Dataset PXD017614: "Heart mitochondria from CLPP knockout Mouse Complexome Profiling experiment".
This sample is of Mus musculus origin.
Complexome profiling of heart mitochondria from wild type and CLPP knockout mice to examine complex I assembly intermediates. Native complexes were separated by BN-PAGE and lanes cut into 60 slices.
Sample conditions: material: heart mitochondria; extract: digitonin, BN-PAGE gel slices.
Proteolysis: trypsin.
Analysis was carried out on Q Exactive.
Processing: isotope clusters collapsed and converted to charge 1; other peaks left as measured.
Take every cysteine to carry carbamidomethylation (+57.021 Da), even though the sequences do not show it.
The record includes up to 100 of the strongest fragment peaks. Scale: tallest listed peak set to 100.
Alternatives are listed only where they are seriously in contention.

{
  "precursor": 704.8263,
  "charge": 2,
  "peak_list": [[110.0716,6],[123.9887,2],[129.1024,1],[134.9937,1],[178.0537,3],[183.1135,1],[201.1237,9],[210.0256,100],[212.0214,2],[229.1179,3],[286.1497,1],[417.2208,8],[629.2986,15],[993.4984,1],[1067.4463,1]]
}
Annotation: 417.22 y(4), 629.30 y(6), 1067.45 y(10), 229.12 b(2), 286.15 y(2)-NH3, 201.12 a(2), 110.07 Imm-H
Candidate peptides:
  EVLDGHEPDGGQR - strong
Formula: C57H89N19O23
Calculated monoisotopic mass: 1407.6379 Da
Error: +0.1 ppm
Intensity explained: 28%
Cleavages seen: 4 of 12
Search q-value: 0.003